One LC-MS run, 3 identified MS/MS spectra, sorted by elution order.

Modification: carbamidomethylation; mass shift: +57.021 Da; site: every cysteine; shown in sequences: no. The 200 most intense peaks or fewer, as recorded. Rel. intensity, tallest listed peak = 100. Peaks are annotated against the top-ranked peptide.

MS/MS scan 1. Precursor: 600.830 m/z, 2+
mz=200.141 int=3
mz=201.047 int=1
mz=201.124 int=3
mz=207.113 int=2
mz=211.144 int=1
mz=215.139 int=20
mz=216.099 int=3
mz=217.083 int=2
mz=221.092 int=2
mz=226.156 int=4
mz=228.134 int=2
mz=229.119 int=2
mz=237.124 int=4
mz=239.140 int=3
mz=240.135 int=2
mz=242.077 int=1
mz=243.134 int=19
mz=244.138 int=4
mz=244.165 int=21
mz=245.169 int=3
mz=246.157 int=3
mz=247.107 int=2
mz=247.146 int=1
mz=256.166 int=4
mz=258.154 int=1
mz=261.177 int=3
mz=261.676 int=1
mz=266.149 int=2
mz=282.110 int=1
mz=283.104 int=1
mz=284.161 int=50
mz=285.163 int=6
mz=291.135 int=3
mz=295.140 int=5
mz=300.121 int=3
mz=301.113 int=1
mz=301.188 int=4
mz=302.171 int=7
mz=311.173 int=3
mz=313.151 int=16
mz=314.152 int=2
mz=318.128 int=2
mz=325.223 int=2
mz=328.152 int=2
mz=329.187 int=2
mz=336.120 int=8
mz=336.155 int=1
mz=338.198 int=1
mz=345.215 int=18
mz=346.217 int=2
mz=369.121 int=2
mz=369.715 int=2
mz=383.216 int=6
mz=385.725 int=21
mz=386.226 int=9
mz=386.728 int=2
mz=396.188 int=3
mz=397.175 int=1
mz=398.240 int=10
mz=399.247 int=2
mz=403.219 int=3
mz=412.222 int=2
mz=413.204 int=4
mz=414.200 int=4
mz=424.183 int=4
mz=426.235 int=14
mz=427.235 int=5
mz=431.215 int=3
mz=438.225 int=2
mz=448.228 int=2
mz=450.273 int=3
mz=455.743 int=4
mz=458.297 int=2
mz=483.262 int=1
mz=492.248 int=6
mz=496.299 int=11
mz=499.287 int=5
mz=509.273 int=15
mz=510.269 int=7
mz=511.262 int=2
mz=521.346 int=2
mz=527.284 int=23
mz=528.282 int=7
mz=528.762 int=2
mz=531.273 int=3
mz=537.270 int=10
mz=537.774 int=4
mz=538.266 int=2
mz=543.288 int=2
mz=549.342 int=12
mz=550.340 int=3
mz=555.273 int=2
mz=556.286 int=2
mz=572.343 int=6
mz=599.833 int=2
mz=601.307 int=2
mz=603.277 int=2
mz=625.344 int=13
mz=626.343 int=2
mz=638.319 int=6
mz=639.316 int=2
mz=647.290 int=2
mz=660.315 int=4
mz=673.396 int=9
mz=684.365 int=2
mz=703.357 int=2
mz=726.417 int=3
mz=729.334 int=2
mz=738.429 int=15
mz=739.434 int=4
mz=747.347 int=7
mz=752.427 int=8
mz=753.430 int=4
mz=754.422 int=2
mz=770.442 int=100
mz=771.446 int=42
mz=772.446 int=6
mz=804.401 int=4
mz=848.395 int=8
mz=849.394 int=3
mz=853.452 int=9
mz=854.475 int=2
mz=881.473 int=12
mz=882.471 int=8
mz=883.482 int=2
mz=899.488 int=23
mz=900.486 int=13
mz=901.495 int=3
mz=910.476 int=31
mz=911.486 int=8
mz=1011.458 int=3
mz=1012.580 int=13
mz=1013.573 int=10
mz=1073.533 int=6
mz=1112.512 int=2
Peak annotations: 770.442 (y7), 284.161 (b3-H2O), 771.446 (y7 isotope), 899.488 (y8), 527.284 (PTNIT internal), 385.725 (y7 2+), 244.165 (y2), 215.139 (TL internal), 243.134 (LE internal), 345.215 (y3), 313.151 (PTN internal), 426.235 (PTNI internal), 900.486 (y8 isotope), 1012.580 (y9), 881.473 (y8-H2O), 673.396 (y6), 386.226 (y7 2+ isotope), 752.427 (y7-H2O), 882.471 (y8-H2O isotope), 302.171 (b3), 572.343 (y5), 772.446 (y7 2nd isotope), 285.163 (b3-H2O isotope), 295.140 (PTN-H2O internal), 427.235 (PTNI internal isotope), 413.204 (b4-H2O), 244.138 (LE internal isotope), 753.430 (y7-H2O isotope), 226.156 (y2-H2O), 403.219 (a4), 431.215 (b4), 901.495 (y8 2nd isotope), 245.169 (y2 isotope), 200.141 (NI-CO internal), 216.099 (TN internal), 346.217 (y3 isotope), 458.297 (y4), 228.134 (NI internal), 883.482 (y8-H2O 2nd isotope), 328.152 (EPT internal), 386.728 (y7 2+ 2nd isotope), 314.152 (PTN internal isotope)
Plausible peptides:
- STLEPTNITPK (near certain, 99%)
Matched intensity: 58% | Cleavages seen: 8 of 10 | Neutral mass: 1199.645 Da

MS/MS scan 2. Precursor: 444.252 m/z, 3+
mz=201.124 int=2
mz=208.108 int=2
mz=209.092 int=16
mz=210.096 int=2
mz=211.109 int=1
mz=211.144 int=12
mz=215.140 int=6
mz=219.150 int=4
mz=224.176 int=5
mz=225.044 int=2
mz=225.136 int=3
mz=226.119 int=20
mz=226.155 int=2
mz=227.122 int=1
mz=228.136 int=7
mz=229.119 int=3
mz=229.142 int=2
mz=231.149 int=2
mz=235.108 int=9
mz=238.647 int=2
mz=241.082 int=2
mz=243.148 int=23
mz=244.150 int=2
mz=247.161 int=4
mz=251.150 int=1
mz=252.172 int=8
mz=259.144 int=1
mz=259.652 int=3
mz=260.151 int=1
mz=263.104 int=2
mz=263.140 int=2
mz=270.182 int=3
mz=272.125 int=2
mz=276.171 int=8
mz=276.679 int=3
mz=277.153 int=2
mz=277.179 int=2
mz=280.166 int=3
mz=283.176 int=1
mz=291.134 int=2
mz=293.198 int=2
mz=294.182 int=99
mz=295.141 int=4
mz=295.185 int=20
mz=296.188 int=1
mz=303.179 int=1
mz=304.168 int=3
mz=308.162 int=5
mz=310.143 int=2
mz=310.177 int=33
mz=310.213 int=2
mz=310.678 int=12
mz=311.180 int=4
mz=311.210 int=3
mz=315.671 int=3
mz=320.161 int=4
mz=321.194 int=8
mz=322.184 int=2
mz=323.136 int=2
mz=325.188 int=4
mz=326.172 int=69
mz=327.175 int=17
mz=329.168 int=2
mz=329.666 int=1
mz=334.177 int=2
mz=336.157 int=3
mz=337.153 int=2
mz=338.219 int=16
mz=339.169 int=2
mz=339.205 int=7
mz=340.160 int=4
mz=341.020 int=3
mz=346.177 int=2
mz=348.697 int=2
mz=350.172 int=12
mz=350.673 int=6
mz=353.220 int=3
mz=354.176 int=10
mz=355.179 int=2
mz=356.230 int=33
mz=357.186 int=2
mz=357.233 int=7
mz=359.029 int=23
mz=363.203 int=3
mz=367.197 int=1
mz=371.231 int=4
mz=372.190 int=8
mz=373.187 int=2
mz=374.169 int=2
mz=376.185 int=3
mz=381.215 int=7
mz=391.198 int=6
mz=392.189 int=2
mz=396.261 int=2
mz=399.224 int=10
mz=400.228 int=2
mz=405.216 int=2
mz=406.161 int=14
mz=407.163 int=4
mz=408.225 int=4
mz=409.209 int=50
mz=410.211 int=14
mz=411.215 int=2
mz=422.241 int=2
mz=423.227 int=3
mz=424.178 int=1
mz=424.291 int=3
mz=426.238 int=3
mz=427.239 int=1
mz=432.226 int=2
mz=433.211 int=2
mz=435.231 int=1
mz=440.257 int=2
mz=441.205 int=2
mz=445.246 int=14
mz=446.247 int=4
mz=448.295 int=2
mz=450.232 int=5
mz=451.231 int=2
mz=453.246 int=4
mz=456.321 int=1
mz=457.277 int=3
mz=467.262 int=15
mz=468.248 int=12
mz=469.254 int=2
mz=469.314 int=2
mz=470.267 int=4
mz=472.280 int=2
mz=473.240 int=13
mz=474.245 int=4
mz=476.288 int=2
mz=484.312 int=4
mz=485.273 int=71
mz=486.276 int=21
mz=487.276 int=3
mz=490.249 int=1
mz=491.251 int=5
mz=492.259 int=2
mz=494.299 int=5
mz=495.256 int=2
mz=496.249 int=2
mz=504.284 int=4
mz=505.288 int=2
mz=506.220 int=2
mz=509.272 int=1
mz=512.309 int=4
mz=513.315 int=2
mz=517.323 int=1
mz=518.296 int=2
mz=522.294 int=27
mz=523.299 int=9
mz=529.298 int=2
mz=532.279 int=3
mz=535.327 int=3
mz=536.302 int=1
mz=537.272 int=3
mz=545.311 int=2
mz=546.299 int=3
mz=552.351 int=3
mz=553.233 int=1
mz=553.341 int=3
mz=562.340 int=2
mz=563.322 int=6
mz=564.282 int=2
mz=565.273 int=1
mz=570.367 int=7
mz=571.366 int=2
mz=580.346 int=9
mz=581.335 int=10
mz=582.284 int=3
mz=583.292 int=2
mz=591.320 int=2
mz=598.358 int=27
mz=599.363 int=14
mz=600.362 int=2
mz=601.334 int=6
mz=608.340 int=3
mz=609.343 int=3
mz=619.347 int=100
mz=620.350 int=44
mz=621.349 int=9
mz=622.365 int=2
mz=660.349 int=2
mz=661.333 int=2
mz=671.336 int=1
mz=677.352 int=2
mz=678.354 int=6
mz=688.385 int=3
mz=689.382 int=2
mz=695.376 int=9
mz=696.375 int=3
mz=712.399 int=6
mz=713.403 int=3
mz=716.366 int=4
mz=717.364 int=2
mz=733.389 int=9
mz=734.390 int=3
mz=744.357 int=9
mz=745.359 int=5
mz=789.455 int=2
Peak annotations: 619.347 (y5), 294.182 (y2), 485.273 (b4), 326.172 (PID internal), 409.209 (y3), 620.350 (y5 isotope), 310.177 (y5 2+), 356.230 (b3), 522.294 (y4), 598.358 (b5), 243.148 (b2), 486.276 (b4 isotope), 295.185 (y2 isotope), 226.119 (b2-NH3), 327.175 (PID internal isotope), 338.219 (b3-H2O), 467.262 (b4-H2O), 599.363 (b5 isotope), 410.211 (y3 isotope), 473.240 (PIDF internal), 310.678 (y5 2+ isotope), 211.144 (PI internal), 468.248 (b4-NH3), 581.335 (b5-NH3), 523.299 (y4 isotope), 580.346 (b5-H2O), 733.389 (y6), 695.376 (b6-NH3), 235.108 (DF-CO internal), 621.349 (y5 2nd isotope), 276.171 (y2-H2O), 339.205 (b3-NH3), 357.233 (b3 isotope), 228.136 (IN internal), 712.399 (b6), 391.198 (y3-H2O), 601.334 (y5-H2O), 716.366 (y6-NH3), 484.312 (KIEI internal), 325.188 (INP internal), 474.245 (PIDF internal isotope), 371.231 (KIE internal), 504.284 (y4-H2O), 311.180 (y5 2+ 2nd isotope), 734.390 (y6 isotope), 353.220 (KIE-H2O internal), 713.403 (b6 isotope), 376.185 (IDF internal), 457.277 (a4), 225.136 (b2-H2O), 487.276 (b4 2nd isotope), 229.119 (ID internal), 696.375 (b6-NH3 isotope), 717.364 (y6-NH3 isotope), 505.288 (y4-H2O isotope), 201.124 (ID-CO internal), 229.142 (IN internal isotope), 411.215 (y3 2nd isotope), 469.254 (b4-NH3 isotope), 263.104 (DF internal), 277.153 (y2-NH3), 244.150 (b2 isotope), 600.362 (b5 2nd isotope), 367.197 (y6 2+), 227.122 (b2-NH3 isotope), 296.188 (y2 2nd isotope)
Plausible peptides:
- NKIEINPIDFK (near certain, 99%)
Matched intensity: 68% | Cleavages seen: 8 of 10 | Neutral mass: 1329.734 Da

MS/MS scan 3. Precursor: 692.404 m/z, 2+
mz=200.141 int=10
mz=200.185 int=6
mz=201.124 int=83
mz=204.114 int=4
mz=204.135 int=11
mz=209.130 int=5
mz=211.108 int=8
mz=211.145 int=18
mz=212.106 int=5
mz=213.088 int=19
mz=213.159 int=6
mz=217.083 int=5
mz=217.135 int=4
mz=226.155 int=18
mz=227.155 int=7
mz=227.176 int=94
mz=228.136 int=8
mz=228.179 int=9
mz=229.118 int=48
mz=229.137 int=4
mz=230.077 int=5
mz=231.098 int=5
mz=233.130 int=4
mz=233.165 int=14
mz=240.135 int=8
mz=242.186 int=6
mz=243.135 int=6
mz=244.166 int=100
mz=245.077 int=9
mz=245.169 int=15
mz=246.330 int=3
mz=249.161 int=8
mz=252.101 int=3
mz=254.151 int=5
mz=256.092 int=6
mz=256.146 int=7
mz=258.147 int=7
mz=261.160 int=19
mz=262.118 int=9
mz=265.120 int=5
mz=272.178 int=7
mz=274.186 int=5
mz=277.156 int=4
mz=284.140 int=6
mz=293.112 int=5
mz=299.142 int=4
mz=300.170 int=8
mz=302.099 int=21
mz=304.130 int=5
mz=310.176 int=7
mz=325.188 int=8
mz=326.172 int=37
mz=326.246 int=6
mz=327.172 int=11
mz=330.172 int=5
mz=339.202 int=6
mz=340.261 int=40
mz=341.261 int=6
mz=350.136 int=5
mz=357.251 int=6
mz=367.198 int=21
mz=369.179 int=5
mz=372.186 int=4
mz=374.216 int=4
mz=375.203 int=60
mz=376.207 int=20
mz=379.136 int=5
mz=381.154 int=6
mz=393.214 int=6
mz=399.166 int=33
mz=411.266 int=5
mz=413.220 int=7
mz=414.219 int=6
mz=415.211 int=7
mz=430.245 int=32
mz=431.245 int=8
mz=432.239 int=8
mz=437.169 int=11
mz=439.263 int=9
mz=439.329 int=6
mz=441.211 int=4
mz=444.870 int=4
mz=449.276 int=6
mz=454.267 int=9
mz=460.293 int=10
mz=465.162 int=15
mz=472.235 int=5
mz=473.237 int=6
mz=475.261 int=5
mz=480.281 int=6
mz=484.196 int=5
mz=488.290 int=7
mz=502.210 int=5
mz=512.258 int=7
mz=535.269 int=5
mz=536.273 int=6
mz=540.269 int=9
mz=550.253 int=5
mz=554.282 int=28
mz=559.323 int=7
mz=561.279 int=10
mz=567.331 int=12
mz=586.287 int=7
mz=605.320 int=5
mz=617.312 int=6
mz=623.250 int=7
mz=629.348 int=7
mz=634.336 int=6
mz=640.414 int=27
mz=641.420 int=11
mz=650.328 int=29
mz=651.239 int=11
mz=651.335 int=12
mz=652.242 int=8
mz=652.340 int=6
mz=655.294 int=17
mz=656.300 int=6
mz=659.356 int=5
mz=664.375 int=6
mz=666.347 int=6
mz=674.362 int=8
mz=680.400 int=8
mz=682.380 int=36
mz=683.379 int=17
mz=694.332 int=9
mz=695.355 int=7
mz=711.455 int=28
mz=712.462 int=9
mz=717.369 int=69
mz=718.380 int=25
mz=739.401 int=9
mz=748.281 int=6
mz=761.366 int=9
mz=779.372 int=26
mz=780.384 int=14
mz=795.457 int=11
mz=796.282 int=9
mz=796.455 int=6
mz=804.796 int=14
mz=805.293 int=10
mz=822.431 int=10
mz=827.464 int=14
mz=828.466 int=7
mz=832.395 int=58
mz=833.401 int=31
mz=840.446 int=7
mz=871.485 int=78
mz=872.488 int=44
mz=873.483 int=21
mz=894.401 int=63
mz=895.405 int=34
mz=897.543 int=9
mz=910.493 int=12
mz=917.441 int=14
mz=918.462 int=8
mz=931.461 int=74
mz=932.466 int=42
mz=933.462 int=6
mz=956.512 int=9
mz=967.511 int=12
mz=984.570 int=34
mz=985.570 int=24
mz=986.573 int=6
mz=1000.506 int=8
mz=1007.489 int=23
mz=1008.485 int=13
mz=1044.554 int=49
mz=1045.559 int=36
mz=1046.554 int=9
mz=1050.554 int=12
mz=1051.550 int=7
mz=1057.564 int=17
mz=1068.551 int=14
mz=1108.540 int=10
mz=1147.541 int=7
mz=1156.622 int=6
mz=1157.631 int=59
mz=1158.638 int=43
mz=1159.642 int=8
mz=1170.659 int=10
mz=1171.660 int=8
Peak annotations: 227.176 (b2), 931.461 (y8), 717.369 (y6), 1157.631 (y10), 832.395 (y7), 1044.554 (y9), 1158.638 (y10 isotope), 932.466 (y8 isotope), 340.261 (b3), 1045.559 (y9 isotope), 833.401 (y7 isotope), 561.279 (y4), 1046.554 (y9 2nd isotope), 228.179 (b2 isotope), 1159.642 (y10 2nd isotope), 432.239 (y3), 415.211 (y3-NH3), 933.462 (y8 2nd isotope), 326.246 (LLV internal), 341.261 (b3 isotope), 439.329 (ILLV internal)
Plausible peptides:
- IILLVDGVEWAR (near certain, 99%)
Matched intensity: 25% | Cleavages seen: 7 of 11 | Neutral mass: 1382.793 Da

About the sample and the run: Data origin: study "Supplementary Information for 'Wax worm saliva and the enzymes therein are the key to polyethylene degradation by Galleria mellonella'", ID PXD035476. The sample under study is from Galleria mellonella. The sample: material: saliva; time: larva; medium: beeswax. The digest was prepared with trypsin. Mass spectrometer: Q Exactive HF.